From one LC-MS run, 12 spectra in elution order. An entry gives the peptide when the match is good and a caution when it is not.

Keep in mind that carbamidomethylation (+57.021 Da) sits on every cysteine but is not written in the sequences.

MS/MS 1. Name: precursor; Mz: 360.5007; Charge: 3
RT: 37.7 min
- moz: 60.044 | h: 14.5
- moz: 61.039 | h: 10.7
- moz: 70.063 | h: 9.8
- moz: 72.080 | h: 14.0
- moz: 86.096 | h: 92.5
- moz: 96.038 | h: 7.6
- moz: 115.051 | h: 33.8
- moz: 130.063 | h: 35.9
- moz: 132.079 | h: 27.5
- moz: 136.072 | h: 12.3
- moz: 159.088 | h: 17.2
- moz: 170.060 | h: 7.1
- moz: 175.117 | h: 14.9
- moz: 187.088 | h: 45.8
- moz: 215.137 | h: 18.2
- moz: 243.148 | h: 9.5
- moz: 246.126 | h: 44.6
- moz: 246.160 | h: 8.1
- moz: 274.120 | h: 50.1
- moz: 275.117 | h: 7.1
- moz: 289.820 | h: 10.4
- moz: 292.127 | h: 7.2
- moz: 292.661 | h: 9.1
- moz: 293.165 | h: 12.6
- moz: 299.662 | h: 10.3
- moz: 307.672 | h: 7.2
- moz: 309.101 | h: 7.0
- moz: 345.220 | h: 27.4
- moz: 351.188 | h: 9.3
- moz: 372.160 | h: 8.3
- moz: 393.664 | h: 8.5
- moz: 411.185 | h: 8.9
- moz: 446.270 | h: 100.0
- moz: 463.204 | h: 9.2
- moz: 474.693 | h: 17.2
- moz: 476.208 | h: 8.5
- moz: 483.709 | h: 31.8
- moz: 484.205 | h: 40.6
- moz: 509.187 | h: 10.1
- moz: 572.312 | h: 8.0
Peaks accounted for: no ion series assigned
Possible sequences: no peptide assigned
Precursor neutral mass: 1078.480 Da

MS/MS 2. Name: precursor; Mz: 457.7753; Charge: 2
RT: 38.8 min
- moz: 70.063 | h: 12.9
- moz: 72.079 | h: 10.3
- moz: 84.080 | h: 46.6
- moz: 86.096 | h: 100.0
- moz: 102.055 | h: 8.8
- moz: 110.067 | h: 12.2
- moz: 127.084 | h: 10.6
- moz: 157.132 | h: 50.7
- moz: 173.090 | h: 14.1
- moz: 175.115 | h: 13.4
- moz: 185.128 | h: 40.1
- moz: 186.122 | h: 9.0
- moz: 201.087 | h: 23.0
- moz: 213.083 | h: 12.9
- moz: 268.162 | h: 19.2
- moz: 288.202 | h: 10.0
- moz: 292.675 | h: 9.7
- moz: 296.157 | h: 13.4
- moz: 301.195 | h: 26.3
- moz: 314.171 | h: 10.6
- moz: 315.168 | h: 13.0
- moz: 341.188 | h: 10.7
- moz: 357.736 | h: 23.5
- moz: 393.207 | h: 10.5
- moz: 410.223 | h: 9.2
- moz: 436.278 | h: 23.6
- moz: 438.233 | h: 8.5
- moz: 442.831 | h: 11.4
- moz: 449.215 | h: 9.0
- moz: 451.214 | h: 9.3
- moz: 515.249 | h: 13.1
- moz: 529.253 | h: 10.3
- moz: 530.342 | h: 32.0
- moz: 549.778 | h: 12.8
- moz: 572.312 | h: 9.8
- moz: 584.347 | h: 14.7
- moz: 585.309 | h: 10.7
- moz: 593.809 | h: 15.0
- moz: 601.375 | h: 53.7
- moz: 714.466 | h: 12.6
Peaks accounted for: 288.202 [y2] | 530.342 [y4] | 601.375 [y5] | 301.195 [y5++] | 714.466 [y6] | 357.736 [y6++] | 201.087 [b2] | 314.171 [b3] | 584.347 [y5-NH3] | 292.675 [y5-NH3++] | 296.157 [b3-H2O] | 438.233 [b5-H2O] | 102.055 [a1] | 173.090 [a2] | 185.128 [AI internal] | 86.096 [Imm-L/I]
Possible sequences:
* EAIAAK(+43.01)LR 0.80
* something unlisted 0.20
Precursor neutral mass: 913.536 Da

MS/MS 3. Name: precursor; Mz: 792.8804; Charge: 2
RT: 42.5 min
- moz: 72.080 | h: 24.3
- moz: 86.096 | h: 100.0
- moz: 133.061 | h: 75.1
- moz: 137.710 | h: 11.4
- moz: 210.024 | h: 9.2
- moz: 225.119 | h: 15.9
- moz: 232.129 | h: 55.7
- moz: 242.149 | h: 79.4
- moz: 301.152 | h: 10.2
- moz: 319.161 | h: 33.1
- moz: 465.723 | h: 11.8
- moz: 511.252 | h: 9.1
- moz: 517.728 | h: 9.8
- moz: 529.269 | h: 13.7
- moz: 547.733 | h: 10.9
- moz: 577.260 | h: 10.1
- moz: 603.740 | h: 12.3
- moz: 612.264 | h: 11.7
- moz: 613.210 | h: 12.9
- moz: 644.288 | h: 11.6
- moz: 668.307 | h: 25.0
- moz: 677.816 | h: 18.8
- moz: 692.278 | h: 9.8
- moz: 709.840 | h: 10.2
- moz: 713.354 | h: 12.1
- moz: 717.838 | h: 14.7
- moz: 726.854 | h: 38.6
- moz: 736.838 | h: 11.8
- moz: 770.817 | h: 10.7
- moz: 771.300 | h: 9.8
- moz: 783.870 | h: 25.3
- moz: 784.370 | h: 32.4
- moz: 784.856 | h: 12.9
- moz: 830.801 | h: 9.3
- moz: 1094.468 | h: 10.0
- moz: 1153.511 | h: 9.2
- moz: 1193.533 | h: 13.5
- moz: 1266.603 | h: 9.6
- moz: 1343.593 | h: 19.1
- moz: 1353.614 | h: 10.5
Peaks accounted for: 133.061 [y1] | 232.129 [y2] | 319.161 [y3] | 1343.593 [y13] | 242.149 [b2] | 529.269 [b5] | 644.288 [b6] | 1153.511 [b11] | 577.260 [b11++] | 1266.603 [b12] | 1353.614 [b13] | 726.854 [b14++] | 301.152 [y3-H2O] | 225.119 [b2-NH3] | 511.252 [b5-H2O] | 517.728 [b10-H2O++] | 668.307 [b13-H2O++] | 717.838 [b14-H2O++] | 783.870 [p-H2O++] | 784.370 [p-NH3++] | 72.080 [Imm-V] | 86.096 [Imm-L/I]
Possible sequences:
* IQTDADVHGDTISVN 0.99
Source protein: Uncharacterized protein (HFX_5226, I3R9Z8); Location: 58-72; Precursor neutral mass: 1583.746 Da; Peptide ends: one end was not made by the enzyme

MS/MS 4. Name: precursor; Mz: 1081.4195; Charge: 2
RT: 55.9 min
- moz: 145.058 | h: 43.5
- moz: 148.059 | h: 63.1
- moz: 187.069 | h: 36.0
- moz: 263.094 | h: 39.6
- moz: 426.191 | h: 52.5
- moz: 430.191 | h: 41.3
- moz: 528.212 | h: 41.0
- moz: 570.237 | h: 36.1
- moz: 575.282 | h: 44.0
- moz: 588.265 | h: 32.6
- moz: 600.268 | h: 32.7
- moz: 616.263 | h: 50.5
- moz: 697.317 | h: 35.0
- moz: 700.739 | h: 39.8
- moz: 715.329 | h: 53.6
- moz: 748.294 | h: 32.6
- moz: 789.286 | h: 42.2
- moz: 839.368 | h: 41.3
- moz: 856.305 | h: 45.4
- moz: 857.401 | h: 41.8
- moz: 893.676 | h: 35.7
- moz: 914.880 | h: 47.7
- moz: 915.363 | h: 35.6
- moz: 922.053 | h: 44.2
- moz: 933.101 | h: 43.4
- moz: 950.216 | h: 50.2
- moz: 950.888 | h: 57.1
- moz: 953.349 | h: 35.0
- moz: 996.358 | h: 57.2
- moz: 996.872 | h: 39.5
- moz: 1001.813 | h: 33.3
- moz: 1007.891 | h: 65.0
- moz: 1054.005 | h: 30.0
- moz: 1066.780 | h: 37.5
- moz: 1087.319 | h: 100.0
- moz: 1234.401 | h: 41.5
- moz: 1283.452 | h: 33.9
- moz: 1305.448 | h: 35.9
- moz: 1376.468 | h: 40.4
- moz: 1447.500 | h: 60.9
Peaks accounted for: 148.059 [y1] | 1087.319 [y10] | 1234.401 [y11] | 1305.448 [y12] | 1376.468 [y13] | 1447.500 [y14] | 616.263 [b7] | 715.329 [b8] | 857.401 [b10] | 426.191 [b5-H2O] | 697.317 [b8-H2O] | 588.265 [a7]
Possible sequences:
* VASGEGDVAAAFGEGDDEEADE, carrying a sodium ion in place of a proton (+21.982 Da) at an undetermined site 0.40
* something unlisted 0.60
Precursor neutral mass: 2160.824 Da

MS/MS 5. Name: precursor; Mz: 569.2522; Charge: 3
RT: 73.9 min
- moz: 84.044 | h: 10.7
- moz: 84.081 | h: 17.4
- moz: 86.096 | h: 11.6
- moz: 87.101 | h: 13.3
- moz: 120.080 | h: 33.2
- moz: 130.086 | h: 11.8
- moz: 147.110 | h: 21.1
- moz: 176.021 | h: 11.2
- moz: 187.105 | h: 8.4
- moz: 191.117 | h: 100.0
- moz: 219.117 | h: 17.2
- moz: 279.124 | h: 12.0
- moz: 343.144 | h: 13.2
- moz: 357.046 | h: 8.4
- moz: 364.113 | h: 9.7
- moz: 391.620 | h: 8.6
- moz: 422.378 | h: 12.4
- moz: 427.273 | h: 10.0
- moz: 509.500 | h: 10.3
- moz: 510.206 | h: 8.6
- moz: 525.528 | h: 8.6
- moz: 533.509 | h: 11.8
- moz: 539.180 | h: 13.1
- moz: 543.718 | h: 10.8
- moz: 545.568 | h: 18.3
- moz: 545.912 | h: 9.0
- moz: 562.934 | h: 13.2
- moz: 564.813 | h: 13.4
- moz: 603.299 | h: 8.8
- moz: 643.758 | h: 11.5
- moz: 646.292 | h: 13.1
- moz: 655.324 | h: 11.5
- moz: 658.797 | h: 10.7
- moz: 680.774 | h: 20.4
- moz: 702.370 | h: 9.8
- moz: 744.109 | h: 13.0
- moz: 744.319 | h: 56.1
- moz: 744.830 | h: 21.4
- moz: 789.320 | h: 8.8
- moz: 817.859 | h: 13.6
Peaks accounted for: 603.299 [y7] | 702.370 [y8] | 744.319 [y15++] | 817.859 [y16++] | 545.568 [y16+++] | 219.117 [b2] | 130.086 [y1-NH3] | 191.117 [a2] | 84.044 [Imm-E-H2O] | 84.081 [Imm-K-NH3] | 86.096 [Imm-L/I] | 120.080 [Imm-F]
Possible sequences:
* AFGDDELAFVEGGAAAK plus a calcium ion in place of two protons (+37.947 Da), site not determined 0.35
* something unlisted 0.65
Precursor neutral mass: 1704.735 Da

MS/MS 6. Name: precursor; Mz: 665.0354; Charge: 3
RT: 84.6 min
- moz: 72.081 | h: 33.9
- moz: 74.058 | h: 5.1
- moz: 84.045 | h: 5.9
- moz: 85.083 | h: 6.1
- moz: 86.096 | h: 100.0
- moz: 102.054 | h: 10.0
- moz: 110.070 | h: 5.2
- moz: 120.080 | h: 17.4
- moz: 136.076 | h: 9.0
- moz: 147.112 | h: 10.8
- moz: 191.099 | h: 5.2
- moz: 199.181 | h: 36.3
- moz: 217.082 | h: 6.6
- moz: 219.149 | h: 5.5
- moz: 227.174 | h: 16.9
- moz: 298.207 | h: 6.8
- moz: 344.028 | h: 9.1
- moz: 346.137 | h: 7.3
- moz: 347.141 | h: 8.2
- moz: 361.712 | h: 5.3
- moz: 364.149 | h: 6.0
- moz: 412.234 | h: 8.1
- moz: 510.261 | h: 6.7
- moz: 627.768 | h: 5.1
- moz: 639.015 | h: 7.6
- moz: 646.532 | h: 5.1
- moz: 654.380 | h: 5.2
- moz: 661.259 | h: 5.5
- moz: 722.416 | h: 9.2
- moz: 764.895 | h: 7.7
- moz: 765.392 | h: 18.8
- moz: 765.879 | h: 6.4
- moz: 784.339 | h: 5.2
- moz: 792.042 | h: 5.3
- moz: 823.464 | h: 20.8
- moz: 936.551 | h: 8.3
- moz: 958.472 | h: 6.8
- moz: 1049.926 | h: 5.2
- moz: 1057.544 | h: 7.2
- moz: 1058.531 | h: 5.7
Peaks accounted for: 147.112 [y1] | 722.416 [y5] | 361.712 [y5++] | 823.464 [y6] | 412.234 [y6++] | 936.551 [y7] | 227.174 [b2] | 298.207 [b3] | 958.472 [b9] | 1057.544 [b10] | 199.181 [a2] | 217.082 [ES internal] | 72.081 [Imm-V] | 84.045 [Imm-E-H2O] | 86.096 [Imm-L/I] | 102.054 [Imm-E] | 136.076 [Imm-Y]
Possible sequences:
* ILAESLSDEVLTQK(+43.01)YIK 0.35
* something unlisted 0.65
Precursor neutral mass: 1992.084 Da

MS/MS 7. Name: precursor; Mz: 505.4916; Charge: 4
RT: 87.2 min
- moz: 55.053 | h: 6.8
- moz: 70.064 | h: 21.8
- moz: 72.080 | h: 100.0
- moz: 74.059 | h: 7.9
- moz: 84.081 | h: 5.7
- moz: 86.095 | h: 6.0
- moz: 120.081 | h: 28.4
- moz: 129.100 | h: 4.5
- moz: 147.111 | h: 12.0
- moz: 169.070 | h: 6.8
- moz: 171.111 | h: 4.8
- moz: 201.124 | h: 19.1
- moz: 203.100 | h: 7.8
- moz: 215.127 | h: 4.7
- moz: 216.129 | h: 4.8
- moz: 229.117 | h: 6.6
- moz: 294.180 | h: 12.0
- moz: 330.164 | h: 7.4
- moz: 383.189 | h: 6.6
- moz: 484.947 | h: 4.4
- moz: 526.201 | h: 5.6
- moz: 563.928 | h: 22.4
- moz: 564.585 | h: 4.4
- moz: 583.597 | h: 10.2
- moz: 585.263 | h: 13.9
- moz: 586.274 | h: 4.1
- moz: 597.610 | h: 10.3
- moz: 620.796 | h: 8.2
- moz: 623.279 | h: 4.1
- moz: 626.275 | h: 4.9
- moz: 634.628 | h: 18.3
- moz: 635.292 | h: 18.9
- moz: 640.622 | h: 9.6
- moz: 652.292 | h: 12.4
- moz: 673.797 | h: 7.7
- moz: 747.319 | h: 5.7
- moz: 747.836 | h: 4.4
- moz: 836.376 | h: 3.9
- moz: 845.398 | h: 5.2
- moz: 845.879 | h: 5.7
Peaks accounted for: 147.111 [y1] | 74.059 [y1++] | 294.180 [y2] | 623.279 [y11++] | 673.797 [y12++] | 747.319 [y13++] | 845.398 [y15++] | 229.117 [b2] | 330.164 [b3] | 836.376 [y15-H2O++] | 201.124 [a2] | 70.064 [Imm-P] | 72.080 [Imm-V] | 84.081 [Imm-K-NH3] | 120.081 [Imm-F]
Possible sequences:
* VETPVFTSVGNVVNDEFK, carrying a calcium ion in place of two protons (+37.947 Da) at an undetermined site 0.40
* something unlisted 0.60
Precursor neutral mass: 2017.937 Da

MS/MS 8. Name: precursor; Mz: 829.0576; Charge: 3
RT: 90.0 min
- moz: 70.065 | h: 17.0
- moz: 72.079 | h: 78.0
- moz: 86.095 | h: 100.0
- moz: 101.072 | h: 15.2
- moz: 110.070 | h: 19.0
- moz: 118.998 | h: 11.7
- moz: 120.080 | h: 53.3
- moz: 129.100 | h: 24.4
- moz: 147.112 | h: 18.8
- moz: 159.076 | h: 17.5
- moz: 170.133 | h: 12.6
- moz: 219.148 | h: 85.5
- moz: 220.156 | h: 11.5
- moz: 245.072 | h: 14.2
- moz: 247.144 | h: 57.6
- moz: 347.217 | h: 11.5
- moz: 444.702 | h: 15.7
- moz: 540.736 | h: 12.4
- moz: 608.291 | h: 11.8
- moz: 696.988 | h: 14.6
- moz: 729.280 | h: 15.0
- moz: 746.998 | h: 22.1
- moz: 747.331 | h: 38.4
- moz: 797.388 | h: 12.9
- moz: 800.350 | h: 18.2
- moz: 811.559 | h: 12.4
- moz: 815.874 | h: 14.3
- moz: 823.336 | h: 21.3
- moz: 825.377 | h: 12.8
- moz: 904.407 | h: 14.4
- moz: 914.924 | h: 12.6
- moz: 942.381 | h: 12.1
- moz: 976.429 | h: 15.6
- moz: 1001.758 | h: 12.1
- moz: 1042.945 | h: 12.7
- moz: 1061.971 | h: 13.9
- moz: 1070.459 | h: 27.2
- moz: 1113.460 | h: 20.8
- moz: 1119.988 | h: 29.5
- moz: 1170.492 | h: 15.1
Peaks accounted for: no ion series assigned
Possible sequences: unknown
Precursor neutral mass: 2484.151 Da

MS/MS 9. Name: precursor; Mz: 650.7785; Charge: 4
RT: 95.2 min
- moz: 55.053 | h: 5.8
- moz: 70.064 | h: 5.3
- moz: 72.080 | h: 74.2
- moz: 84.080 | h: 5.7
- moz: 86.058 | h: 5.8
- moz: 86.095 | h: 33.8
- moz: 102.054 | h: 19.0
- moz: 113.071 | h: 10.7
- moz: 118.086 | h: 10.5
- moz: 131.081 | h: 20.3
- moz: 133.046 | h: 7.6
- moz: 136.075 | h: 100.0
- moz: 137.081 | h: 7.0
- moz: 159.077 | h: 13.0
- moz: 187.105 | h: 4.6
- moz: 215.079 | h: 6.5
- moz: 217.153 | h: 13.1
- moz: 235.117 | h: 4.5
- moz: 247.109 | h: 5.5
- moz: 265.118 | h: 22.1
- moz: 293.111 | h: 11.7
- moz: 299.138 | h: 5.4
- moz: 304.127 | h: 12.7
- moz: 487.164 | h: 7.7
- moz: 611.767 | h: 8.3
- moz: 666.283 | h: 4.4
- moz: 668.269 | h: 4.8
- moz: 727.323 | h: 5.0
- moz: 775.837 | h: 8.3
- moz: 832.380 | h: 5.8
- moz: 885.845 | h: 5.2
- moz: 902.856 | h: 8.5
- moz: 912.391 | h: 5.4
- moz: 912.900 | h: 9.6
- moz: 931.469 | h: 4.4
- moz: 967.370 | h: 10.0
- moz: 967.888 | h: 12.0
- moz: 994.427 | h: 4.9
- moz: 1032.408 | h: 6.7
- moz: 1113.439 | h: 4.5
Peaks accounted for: 118.086 [y1] | 217.153 [y2] | 775.837 [y14++] | 832.380 [y15++] | 912.391 [y16++] | 159.077 [b2] | 304.127 [b3-H2O] | 1032.408 [b8-H2O] | 131.081 [a2] | 235.117 [PH internal] | 247.109 [TY-H2O internal] | 265.118 [TY internal] | 293.111 [YE internal] | 487.164 [YYC internal] | 70.064 [Imm-P] | 72.080 [Imm-V] | 86.095 [Imm-L/I] | 102.054 [Imm-E] | 136.075 [Imm-Y] | 912.900 [y16++ isotope]
Possible sequences:
* GTYEYYCIPHEMNGMVGTIEVV plus a calcium ion in place of two protons (+37.947 Da), site not determined 0.40
* something unlisted 0.60
Precursor neutral mass: 2599.085 Da

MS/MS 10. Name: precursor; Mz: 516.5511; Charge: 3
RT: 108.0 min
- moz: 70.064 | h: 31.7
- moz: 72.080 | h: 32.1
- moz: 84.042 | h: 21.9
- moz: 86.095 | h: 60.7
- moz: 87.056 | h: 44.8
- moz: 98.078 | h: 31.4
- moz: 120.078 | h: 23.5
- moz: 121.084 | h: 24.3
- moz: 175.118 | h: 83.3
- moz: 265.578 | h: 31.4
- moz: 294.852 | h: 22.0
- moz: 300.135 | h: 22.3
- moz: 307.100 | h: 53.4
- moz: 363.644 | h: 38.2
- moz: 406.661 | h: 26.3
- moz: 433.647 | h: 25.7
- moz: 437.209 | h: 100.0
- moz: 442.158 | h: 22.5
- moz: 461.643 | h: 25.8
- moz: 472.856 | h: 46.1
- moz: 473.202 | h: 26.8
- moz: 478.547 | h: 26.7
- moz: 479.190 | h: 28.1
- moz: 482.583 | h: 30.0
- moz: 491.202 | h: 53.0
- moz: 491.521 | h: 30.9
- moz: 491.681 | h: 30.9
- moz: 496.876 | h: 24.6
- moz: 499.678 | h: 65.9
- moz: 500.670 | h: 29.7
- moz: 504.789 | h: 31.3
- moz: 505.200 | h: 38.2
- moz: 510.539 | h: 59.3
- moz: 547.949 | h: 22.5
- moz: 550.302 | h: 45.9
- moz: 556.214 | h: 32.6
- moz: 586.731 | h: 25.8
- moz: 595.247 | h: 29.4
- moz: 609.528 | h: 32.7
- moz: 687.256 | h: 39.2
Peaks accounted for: 175.118 [y1] | 437.209 [y3] | 550.302 [y4] | 595.247 [y9++] | 586.731 [y9-NH3++] | 87.056 [a1] | 510.539 [p-H2O+++] | 70.064 [Imm-P] | 86.095 [Imm-L/I] | 120.078 [Imm-F]
Possible sequences:
* NPFDEIEDLFDR plus a calcium ion in place of two protons (+37.947 Da), site not determined 0.35
* something unlisted 0.65
Precursor neutral mass: 1546.631 Da

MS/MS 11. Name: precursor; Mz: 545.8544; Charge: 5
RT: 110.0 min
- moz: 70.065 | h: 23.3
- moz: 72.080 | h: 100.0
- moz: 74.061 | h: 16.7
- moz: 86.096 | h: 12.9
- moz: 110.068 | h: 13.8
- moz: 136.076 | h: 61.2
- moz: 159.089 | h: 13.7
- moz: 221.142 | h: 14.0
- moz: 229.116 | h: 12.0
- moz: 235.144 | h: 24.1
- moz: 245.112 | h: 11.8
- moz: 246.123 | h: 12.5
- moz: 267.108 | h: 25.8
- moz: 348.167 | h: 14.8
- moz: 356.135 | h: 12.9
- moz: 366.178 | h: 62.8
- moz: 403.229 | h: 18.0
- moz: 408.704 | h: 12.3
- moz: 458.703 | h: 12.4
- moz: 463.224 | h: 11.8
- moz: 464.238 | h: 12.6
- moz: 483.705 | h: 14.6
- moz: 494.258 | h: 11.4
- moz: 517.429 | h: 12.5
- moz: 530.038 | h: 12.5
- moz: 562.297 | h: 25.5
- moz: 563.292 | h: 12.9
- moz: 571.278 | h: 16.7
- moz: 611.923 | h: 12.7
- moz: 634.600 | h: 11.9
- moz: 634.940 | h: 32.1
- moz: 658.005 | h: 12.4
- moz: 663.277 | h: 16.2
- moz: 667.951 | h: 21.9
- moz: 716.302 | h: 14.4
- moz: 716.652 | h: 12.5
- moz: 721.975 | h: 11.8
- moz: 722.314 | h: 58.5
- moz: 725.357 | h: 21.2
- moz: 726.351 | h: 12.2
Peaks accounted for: 403.229 [y3] | 663.277 [y12++] | 267.108 [b2] | 366.178 [b3] | 463.224 [b4] | 562.297 [b5] | 725.357 [b6] | 571.278 [y5-NH3] | 464.238 [y8-H2O++] | 348.167 [b3-H2O] | 229.116 [EV internal] | 70.065 [Imm-P] | 72.080 [Imm-V] | 74.061 [Imm-T] | 86.096 [Imm-L/I] | 136.076 [Imm-Y] | 159.089 [Imm-W]
Possible sequences:
* HEVPVYVASWMTGVADELDANVER and a potassium ion in place of a proton (+37.956 Da), position not fixed by the fragments 0.40
* something unlisted 0.60
Precursor neutral mass: 2724.236 Da

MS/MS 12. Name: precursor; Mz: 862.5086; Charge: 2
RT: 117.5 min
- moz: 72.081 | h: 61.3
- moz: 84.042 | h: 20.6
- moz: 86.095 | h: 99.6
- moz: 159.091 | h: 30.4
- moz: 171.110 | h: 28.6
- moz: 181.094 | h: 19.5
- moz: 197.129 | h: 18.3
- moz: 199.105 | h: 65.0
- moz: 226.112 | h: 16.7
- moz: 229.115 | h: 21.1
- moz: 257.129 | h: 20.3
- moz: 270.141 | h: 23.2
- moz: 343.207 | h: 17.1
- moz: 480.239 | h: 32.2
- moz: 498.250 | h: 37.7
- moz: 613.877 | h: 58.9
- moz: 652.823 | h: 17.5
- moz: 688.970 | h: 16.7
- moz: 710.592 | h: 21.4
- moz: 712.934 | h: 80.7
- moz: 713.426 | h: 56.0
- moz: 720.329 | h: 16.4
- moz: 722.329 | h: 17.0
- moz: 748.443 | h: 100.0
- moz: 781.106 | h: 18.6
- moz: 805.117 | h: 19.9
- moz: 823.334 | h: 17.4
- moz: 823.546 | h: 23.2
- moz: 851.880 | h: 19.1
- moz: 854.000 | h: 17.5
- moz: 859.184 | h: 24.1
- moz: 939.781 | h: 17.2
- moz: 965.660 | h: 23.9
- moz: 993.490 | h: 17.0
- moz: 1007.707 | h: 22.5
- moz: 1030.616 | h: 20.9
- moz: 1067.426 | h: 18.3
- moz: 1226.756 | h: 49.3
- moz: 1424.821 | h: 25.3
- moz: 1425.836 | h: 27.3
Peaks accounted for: 1030.616 [y10] | 1226.756 [y12] | 613.877 [y12++] | 1424.821 [y14] | 712.934 [y14++] | 748.443 [y15++] | 229.115 [b2] | 498.250 [b5] | 480.239 [b5-H2O] | 993.490 [b10-H2O] | 854.000 [p-NH3++] | 171.110 [PT-CO internal] | 181.094 [PT-H2O internal] | 199.105 [PT internal] | 270.141 [APT internal] | 72.081 [Imm-V] | 86.095 [Imm-L/I] | 1425.836 [y14 isotope]
Possible sequences:
* VEAPTPVSVMLAGVLLK 0.50
* something unlisted 0.50
Precursor neutral mass: 1723.003 Da

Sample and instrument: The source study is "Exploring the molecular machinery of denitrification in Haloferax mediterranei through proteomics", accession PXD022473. The sample was obtained from Haloferax mediterranei ATCC 33500. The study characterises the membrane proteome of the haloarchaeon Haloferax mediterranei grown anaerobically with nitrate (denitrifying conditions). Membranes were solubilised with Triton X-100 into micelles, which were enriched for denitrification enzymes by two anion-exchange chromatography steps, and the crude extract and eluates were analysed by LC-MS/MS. Recorded for this sample: strain: R-4 (ATCC 33500); material: membrane fraction (detergent micelles); genotype: wild type; treatment: anaerobic with 50 mM nitrate (denitrifying); time: 6 days anaerobic incubation; medium: 20% salt water with 0.5% yeast extract; extract: Triton X-100 solubilised membrane proteins; method: reversed-phase peptide LC, positive ESI QTOF, Auto MS/MS. Digestion of the proteins employed trypsin. Precursor fragmentation: CID.